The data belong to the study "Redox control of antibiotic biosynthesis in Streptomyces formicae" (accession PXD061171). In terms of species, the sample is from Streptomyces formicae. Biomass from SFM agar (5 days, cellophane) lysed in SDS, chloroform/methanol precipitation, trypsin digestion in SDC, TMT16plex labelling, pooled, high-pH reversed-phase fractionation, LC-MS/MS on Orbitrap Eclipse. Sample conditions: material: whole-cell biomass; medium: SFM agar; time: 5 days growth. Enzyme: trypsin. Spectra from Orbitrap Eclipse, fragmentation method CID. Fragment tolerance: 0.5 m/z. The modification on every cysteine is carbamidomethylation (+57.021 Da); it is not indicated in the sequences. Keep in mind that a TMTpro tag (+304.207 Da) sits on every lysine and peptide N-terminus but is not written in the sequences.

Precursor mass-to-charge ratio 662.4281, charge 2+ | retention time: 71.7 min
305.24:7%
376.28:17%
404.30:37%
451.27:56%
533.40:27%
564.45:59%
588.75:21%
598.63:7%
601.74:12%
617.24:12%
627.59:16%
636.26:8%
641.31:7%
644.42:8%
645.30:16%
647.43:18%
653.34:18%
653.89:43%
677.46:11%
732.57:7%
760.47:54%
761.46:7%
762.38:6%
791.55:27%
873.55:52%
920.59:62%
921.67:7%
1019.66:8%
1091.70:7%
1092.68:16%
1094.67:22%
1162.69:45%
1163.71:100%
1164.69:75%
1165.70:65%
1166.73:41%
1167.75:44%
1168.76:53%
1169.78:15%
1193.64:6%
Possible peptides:
1. AGLVDLK (0.98)
Calculated mass: 1322.8419 Da
Error: -0.2 ppm
Explained intensity: 25%
Protein: Ribose ABC transport system, ATP-binding protein RbsA (KY5_6280c, A0A291QIB3)
Stretches of unproven order: G2-V4
Annotation: b1 = 376.28, y1 = 451.27, y2 = 564.45, b4 = 645.30, p-H2O 2+ = 653.34, a5 = 732.57, b5 = 760.47, b6 = 873.55